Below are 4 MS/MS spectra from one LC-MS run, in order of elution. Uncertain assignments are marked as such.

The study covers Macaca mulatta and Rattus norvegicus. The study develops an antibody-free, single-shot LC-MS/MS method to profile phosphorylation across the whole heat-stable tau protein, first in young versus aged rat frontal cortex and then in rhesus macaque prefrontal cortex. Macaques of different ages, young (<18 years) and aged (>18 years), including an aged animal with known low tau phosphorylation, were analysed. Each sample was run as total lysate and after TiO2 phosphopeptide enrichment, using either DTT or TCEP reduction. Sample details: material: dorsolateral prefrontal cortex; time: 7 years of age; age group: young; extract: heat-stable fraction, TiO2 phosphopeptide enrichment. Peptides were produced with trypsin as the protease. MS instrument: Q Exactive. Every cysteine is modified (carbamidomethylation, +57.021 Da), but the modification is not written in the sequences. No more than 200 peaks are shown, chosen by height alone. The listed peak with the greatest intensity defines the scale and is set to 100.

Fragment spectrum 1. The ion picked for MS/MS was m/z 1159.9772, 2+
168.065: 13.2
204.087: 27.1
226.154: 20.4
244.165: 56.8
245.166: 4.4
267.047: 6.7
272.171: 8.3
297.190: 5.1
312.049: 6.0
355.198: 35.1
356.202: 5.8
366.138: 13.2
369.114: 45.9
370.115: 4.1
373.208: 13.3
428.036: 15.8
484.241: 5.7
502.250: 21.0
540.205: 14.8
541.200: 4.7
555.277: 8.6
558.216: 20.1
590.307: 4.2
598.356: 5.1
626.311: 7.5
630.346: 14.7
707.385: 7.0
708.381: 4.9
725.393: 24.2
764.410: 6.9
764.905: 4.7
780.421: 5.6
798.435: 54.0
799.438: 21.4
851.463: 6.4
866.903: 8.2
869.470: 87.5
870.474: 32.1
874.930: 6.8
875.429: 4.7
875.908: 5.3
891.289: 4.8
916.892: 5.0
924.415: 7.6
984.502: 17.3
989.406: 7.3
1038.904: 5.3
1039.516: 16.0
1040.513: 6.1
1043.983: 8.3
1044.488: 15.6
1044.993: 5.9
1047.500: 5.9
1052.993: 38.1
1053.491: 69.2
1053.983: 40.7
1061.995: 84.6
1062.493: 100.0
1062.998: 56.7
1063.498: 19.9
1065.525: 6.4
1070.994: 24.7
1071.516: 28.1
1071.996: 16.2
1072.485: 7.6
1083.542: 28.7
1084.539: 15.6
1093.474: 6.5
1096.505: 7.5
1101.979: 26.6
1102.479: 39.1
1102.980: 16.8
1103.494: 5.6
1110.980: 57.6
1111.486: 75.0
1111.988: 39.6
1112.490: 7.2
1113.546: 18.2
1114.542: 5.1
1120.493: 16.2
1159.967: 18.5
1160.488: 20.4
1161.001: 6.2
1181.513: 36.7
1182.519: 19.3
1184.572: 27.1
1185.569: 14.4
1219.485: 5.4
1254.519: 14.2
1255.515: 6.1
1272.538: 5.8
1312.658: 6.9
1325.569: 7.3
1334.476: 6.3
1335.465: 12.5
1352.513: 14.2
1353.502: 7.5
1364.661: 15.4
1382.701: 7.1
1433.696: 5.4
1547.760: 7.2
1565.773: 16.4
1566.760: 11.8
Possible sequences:
1. ASTDNS[Phospho]PS[Phospho]SKAEDAPAKEEPK, less likely, 25%
2. ASTDNS[Phospho]PSS[Phospho]KAEDAPAKEEPK, less likely, 20%
3. AS[Phospho]TDNSPS[Phospho]SKAEDAPAKEEPK, less likely, 15%
4. AST[Phospho]DNSPS[Phospho]SKAEDAPAKEEPK, less likely, 15%
Precursor neutral mass: 2317.940 Da
Annotated peaks (first sequence): 244.165 -> y2, 373.208 -> y3, 502.250 -> y4, 630.346 -> y5, 798.435 -> y7, 869.470 -> y8, 984.502 -> y9, 1113.546 -> y10, 1184.572 -> y11, 1312.658 -> y12, 1335.465 -> b12, 226.154 -> y2-H2O, 355.198 -> y3-H2O, 484.241 -> y4-H2O, 780.421 -> y7-H2O, 851.463 -> y8-H2O, 1096.505 -> y10-NH3, 1565.773 -> y15-H3PO4, 866.903 -> y16-H3PO4²⁺, 558.216 -> b6-H3PO4, 1352.513 -> b13-H3PO4, 989.406 -> b19-H3PO4²⁺, 1110.980 -> precursor-H3PO4²⁺, 1159.967 -> precursor²⁺, 297.190 -> internal PAK, 555.277 -> internal PAKEE, 245.166 -> y2+i, 356.202 -> y3-H2O+i, 799.438 -> y7+i, 870.474 -> y8+i, 1111.486 -> precursor-H3PO4²⁺+i, 1111.988 -> precursor-H3PO4²⁺+2i, 1112.490 -> precursor-H3PO4²⁺+3i, 1114.542 -> y10+i, 1185.569 -> y11+i

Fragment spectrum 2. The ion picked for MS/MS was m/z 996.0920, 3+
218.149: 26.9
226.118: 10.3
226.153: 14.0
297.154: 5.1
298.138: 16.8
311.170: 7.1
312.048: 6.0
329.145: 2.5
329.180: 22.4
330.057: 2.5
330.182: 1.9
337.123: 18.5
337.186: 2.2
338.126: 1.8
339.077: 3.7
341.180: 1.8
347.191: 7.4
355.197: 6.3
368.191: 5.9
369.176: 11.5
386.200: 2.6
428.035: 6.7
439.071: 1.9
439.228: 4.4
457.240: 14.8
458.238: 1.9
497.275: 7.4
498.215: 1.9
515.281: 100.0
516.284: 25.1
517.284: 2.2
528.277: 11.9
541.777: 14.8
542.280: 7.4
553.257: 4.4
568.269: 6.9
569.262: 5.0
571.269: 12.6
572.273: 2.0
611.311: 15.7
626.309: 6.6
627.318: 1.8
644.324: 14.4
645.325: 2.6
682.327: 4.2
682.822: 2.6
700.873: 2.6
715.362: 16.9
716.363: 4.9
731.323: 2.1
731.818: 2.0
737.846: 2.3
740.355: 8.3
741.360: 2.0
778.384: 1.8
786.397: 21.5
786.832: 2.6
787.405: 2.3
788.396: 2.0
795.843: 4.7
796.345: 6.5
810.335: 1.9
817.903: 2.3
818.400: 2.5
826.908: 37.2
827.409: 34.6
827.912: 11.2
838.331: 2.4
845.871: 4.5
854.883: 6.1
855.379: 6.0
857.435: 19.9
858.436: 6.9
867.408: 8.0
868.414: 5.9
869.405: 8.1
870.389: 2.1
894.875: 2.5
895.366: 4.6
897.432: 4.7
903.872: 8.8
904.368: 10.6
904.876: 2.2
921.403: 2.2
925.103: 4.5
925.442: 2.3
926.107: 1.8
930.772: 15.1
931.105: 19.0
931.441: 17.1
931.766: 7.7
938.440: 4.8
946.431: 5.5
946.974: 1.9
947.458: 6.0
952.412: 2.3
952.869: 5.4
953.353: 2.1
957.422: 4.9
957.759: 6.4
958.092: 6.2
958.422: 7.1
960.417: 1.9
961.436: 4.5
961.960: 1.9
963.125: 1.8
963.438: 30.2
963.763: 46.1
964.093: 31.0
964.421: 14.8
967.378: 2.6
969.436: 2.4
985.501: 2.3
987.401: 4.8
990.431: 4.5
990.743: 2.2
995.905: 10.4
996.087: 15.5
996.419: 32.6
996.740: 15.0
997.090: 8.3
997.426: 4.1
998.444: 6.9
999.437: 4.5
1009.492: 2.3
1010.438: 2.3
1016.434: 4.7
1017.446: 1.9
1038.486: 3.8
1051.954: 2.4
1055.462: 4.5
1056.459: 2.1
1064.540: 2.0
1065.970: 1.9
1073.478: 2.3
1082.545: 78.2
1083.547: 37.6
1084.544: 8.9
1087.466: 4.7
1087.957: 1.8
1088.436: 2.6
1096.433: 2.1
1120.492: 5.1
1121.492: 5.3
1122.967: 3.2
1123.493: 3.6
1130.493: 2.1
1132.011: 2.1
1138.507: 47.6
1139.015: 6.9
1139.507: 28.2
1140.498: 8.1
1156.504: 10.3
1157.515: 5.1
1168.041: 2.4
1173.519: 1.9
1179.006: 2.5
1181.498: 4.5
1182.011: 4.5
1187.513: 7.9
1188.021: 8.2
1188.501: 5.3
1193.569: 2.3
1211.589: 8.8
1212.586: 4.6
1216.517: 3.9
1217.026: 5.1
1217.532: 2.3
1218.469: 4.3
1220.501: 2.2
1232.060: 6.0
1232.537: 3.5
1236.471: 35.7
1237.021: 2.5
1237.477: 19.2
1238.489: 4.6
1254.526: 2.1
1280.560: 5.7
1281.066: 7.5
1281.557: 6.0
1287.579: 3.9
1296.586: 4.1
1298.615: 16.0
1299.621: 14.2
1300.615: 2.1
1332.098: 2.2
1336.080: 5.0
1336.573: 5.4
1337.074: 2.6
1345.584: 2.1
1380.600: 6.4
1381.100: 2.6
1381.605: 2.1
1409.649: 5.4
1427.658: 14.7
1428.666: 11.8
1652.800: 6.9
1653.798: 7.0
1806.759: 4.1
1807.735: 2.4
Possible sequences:
1. KAEGAAT[Phospho]EEEGT[Phospho]PKESEPQAAAEPAEAK, almost certain, 99%
Modified residues: phosphorylation on T7 and phosphorylation on T12 | Monoisotopic mass: 2985.2530 Da | Precursor neutral mass: 2985.254 Da | Order not shown by the fragments: K1-E3, T7-E8, E10-T12, P24-A25, A27-K28
Annotated peaks: 218.149 -> y2, 347.191 -> y3, 515.281 -> y5, 644.324 -> y6, 715.362 -> y7, 786.397 -> y8, 857.435 -> y9, 985.501 -> y10, 1082.545 -> y11, 541.777 -> y11²⁺, 1211.589 -> y12, 1298.615 -> y13, 1427.658 -> y14, 778.384 -> y15²⁺, 1652.800 -> y16, 826.908 -> y16²⁺, 1010.438 -> y19²⁺, 329.180 -> b3, 386.200 -> b4, 457.240 -> b5, 528.277 -> b6, 838.331 -> b8, 967.378 -> b9, 952.869 -> b17²⁺, 497.275 -> y5-H2O, 626.309 -> y6-H2O, 1064.540 -> y11-H2O, 1193.569 -> y12-H2O, 1409.649 -> y14-H2O, 817.903 -> y16-H2O²⁺, 1065.970 -> y20-H2O²⁺, 1130.493 -> y21-H2O²⁺, 1216.517 -> y23-H3PO4²⁺, 1280.560 -> y25-H3PO4²⁺, 1380.600 -> y27-H3PO4²⁺, 311.170 -> b3-H2O, 368.191 -> b4-H2O, 369.176 -> b4-NH3, 439.228 -> b5-H2O, 611.311 -> b7-H3PO4, 740.355 -> b8-H3PO4, 869.405 -> b9-H3PO4, 998.444 -> b10-H3PO4, 1055.462 -> b11-H3PO4, 1236.471 -> b12-H3PO4, 731.323 -> b14-H3PO4²⁺, 795.843 -> b15-H3PO4²⁺, 903.872 -> b17-H3PO4²⁺, 1016.434 -> b19-H3PO4²⁺, 1051.954 -> b20-H3PO4²⁺, 1087.466 -> b21-H3PO4²⁺, 1187.513 -> b23-H3PO4²⁺, 1336.080 -> b26-H3PO4²⁺, 810.335 -> a8, 963.438 -> precursor-H3PO4³⁺, 996.087 -> precursor³⁺, 226.118 -> internal PQ, 226.153 -> internal PK, 297.154 -> internal PQA, 298.138 -> internal AEP, 329.145 -> internal AEGA, 337.186 -> internal PKE-H2O, 355.197 -> internal PKE, 568.269 -> internal PQAAAE, 571.269 -> internal PKESE, 330.182 -> b3+i, 516.284 -> y5+i, 517.284 -> y5+2i, 542.280 -> y11²⁺+i, 572.273 -> internal PKESE+i, 627.318 -> y6-H2O+i, 645.325 -> y6+i, 716.363 -> y7+i, 741.360 -> b8-H3PO4+i, 787.405 -> y8+i, 796.345 -> b15-H3PO4²⁺+i, 818.400 -> y16-H2O²⁺+i, 827.409 -> y16²⁺+i, 827.912 -> y16²⁺+2i, 858.436 -> y9+i, 904.368 -> b17-H3PO4²⁺+i, 904.876 -> b17-H3PO4²⁺+2i, 996.419 -> precursor³⁺+i, 1056.459 -> b11-H3PO4+i, 1083.547 -> y11+i, 1084.544 -> y11+2i, 1188.021 -> b23-H3PO4²⁺+i, 1212.586 -> y12+i, 1217.026 -> y23-H3PO4²⁺+i, 1217.532 -> y23-H3PO4²⁺+2i, 1237.477 -> b12-H3PO4+i, 1238.489 -> b12-H3PO4+2i, 1281.066 -> y25-H3PO4²⁺+i, 1281.557 -> y25-H3PO4²⁺+2i, 1299.621 -> y13+i, 1300.615 -> y13+2i, 1336.573 -> b26-H3PO4²⁺+i, 1337.074 -> b26-H3PO4²⁺+2i, 1381.100 -> y27-H3PO4²⁺+i, 1381.605 -> y27-H3PO4²⁺+2i, 1428.666 -> y14+i, 1653.798 -> y16+i

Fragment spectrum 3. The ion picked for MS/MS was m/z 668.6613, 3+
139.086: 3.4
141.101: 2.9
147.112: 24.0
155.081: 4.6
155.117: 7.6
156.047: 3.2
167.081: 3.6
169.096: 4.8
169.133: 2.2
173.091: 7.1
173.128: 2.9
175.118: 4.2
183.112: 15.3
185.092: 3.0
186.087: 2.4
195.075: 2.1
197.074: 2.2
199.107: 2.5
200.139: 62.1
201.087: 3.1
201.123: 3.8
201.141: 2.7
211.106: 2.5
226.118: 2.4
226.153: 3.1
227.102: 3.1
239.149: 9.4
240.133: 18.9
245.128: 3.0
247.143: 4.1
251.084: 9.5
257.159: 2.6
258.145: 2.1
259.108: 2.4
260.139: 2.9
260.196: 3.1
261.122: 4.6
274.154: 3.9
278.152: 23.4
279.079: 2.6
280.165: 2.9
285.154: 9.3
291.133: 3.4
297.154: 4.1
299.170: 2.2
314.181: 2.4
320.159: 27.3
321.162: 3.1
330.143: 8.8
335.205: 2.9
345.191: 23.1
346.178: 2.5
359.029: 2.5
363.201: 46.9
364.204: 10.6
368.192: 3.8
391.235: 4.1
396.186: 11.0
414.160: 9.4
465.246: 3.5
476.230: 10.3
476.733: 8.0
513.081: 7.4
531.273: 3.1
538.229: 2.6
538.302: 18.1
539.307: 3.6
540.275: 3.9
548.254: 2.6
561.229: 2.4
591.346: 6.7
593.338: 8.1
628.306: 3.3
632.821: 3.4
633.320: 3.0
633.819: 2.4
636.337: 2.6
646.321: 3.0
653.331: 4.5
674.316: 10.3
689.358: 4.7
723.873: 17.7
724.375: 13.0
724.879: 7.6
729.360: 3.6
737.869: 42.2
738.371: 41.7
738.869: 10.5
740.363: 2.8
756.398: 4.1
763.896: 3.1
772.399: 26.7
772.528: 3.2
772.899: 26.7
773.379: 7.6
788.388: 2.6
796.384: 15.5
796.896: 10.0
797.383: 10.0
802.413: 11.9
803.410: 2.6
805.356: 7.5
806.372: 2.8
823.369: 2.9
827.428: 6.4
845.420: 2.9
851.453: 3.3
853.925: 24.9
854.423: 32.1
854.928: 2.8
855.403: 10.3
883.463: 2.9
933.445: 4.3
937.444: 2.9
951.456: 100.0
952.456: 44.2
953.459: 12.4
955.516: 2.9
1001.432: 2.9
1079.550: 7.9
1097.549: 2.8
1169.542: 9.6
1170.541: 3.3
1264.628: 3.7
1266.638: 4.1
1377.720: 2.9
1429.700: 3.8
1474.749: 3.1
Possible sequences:
1. AKYPS[Phospho]LGQKPGGSDFLMK, almost certain, 99%
Modified residues: phosphorylation on S5 | Monoisotopic mass: 2002.9588 Da | Precursor neutral mass: 2002.962 Da | Order not shown by the fragments: A1-K2, P4-S5, G7-Q8, P10-G12
Annotated peaks: 147.112 -> y1, 278.152 -> y2, 391.235 -> y3, 538.302 -> y4, 653.331 -> y5, 740.363 -> y6, 951.456 -> y9, 476.230 -> y9²⁺, 1079.550 -> y10, 540.275 -> y10²⁺, 632.821 -> y12²⁺, 1377.720 -> y13, 689.358 -> y13²⁺, 200.139 -> b2, 363.201 -> b3, 261.122 -> y2-NH3, 933.445 -> y9-H2O, 531.273 -> y10-H2O²⁺, 723.873 -> y14-H3PO4²⁺, 772.399 -> y15-H3PO4²⁺, 853.925 -> y16-H3PO4²⁺, 183.112 -> b2-NH3, 345.191 -> b3-H2O, 346.178 -> b3-NH3, 827.428 -> b8-H3PO4, 955.516 -> b9-H3PO4, 855.403 -> b16-NH3²⁺, 335.205 -> a3, 155.081 -> internal PG, 186.087 -> internal GQ, 226.153 -> internal KP, 257.159 -> internal QK, 299.170 -> internal LGQ, 314.181 -> internal GQK, 414.160 -> internal PGGSD, 561.229 -> internal PGGSDF, 201.141 -> b2+i, 364.204 -> b3+i, 476.733 -> y9²⁺+i, 539.307 -> y4+i, 633.320 -> y12²⁺+i, 633.819 -> y12²⁺+2i, 724.375 -> y14-H3PO4²⁺+i, 724.879 -> y14-H3PO4²⁺+2i, 772.899 -> y15-H3PO4²⁺+i, 854.423 -> y16-H3PO4²⁺+i, 854.928 -> y16-H3PO4²⁺+2i, 952.456 -> y9+i, 953.459 -> y9+2i

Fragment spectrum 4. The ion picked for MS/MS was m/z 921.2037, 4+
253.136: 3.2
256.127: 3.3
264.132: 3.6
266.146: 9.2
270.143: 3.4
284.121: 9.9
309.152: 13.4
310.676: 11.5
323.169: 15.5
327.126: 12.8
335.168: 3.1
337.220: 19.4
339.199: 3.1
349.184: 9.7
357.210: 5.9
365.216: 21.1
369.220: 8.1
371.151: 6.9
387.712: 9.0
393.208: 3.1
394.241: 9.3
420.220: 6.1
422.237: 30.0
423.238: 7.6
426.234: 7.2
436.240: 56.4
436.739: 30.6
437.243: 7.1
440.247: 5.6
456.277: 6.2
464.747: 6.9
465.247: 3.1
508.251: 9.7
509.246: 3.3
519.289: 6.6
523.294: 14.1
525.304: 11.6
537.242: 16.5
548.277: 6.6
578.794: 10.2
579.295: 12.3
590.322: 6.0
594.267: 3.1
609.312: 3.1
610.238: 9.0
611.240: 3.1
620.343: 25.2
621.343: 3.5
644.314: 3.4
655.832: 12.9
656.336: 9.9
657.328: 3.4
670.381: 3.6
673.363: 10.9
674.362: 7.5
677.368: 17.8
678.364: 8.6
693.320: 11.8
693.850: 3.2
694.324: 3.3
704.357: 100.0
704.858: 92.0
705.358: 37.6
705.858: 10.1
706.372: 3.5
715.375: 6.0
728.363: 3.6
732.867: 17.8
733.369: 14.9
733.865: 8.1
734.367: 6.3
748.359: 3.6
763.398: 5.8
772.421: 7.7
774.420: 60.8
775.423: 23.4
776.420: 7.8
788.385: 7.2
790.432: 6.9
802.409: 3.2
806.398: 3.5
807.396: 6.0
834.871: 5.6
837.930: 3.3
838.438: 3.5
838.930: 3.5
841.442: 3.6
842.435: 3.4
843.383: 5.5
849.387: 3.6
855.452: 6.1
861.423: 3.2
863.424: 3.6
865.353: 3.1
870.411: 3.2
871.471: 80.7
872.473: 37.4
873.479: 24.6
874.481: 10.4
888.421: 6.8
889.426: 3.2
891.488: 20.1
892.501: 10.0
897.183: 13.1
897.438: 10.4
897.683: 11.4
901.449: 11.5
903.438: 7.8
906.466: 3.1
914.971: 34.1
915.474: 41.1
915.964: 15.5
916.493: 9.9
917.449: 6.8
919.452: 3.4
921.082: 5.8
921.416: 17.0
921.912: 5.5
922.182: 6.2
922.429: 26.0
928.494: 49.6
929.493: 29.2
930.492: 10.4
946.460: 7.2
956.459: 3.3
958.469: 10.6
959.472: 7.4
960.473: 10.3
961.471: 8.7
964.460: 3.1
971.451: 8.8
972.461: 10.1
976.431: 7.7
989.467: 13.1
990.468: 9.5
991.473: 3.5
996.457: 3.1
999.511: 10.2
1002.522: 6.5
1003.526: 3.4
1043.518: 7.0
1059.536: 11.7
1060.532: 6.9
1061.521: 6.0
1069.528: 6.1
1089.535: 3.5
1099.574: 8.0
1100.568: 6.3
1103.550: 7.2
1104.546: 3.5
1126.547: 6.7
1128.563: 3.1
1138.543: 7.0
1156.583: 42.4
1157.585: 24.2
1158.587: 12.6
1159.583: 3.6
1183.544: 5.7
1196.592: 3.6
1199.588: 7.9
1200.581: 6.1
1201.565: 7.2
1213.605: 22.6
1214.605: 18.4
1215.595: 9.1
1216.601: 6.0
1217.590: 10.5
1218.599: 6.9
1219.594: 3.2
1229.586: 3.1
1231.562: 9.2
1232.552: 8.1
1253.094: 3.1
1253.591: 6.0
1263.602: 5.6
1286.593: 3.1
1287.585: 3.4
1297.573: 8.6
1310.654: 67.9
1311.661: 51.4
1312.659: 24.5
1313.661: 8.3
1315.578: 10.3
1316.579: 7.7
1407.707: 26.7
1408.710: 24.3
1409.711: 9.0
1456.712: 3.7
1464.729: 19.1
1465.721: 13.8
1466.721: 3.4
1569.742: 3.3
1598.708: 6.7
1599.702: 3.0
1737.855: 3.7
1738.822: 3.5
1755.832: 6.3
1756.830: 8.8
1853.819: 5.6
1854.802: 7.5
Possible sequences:
1. EKVVS[Phospho]PPATPDNPADSPAPGPLGPPGPMGPPGPPGPPR, almost certain, 98%
Modified residues: phosphorylation on S5 | Monoisotopic mass: 3680.7698 Da | Precursor neutral mass: 3680.786 Da | Order not shown by the fragments: E1-V3, S5-A8, P10-N12, P13-D15, S16-A18, P19-G20, P21-L22, P34-G35, P36-R38
Annotated peaks: 369.220 -> y3, 523.294 -> y5, 620.343 -> y6, 310.676 -> y6²⁺, 677.368 -> y7, 774.420 -> y8, 387.712 -> y8²⁺, 871.471 -> y9, 436.240 -> y9²⁺, 928.494 -> y10, 464.747 -> y10²⁺, 1059.536 -> y11, 1156.583 -> y12, 578.794 -> y12²⁺, 1213.605 -> y13, 1310.654 -> y14, 655.832 -> y14²⁺, 1407.707 -> y15, 704.357 -> y15²⁺, 1464.729 -> y16, 732.867 -> y16²⁺, 837.930 -> y18²⁺, 914.971 -> y20²⁺, 357.210 -> b3, 456.277 -> b4, 888.421 -> b8, 989.467 -> b9, 1315.578 -> b12, 1598.708 -> b15, 1853.819 -> b18, 1263.602 -> b26²⁺, 1196.592 -> y13-NH3, 906.466 -> y20-NH3²⁺, 1126.547 -> y25-H2O²⁺, 339.199 -> b3-H2O, 525.304 -> b5-H3PO4, 790.432 -> b8-H3PO4, 870.411 -> b8-H2O, 891.488 -> b9-H3PO4, 971.451 -> b9-H2O, 1103.550 -> b11-H3PO4, 1217.590 -> b12-H3PO4, 1297.573 -> b12-H2O, 609.312 -> b12-H3PO4²⁺, 1755.832 -> b18-H3PO4, 961.471 -> a9, 1287.585 -> a12, 256.127 -> internal SPA, 266.146 -> internal PPA, 270.143 -> internal PAT, 284.121 -> internal PAD, 309.152 -> internal GPPG, 323.169 -> internal PAPG, 327.126 -> internal PDN, 349.184 -> internal PPGP, 365.216 -> internal PGPL, 371.151 -> internal PADS, 420.220 -> internal PAPGP, 422.237 -> internal PGPLG, 519.289 -> internal PGPLGP, 537.242 -> internal PPGPMG, 610.238 -> internal PDNPAD, 423.238 -> internal PGPLG+i, 436.739 -> y9²⁺+i, 437.243 -> y9²⁺+2i, 465.247 -> y10²⁺+i, 579.295 -> y12²⁺+i, 611.240 -> internal PDNPAD+i, 621.343 -> y6+i, 656.336 -> y14²⁺+i, 704.858 -> y15²⁺+i, 705.358 -> y15²⁺+2i, 705.858 -> y15²⁺+3i, 733.369 -> y16²⁺+i, 733.865 -> y16²⁺+2i, 734.367 -> y16²⁺+3i, 775.423 -> y8+i, 776.420 -> y8+2i, 838.438 -> y18²⁺+i, 872.473 -> y9+i, 873.479 -> y9+2i, 874.481 -> y9+3i, 889.426 -> b8+i, 915.474 -> y20²⁺+i, 929.493 -> y10+i, 930.492 -> y10+2i, 972.461 -> b9-H2O+i, 990.468 -> b9+i, 991.473 -> b9+2i, 1060.532 -> y11+i, 1104.546 -> b11-H3PO4+i, 1157.585 -> y12+i, 1158.587 -> y12+2i, 1159.583 -> y12+3i, 1214.605 -> y13+i, 1218.599 -> b12-H3PO4+i, 1219.594 -> b12-H3PO4+2i, 1311.661 -> y14+i, 1312.659 -> y14+2i, 1313.661 -> y14+3i, 1316.579 -> b12+i, 1408.710 -> y15+i, 1409.711 -> y15+2i, 1465.721 -> y16+i, 1466.721 -> y16+2i, 1599.702 -> b15+i, 1756.830 -> b18-H3PO4+i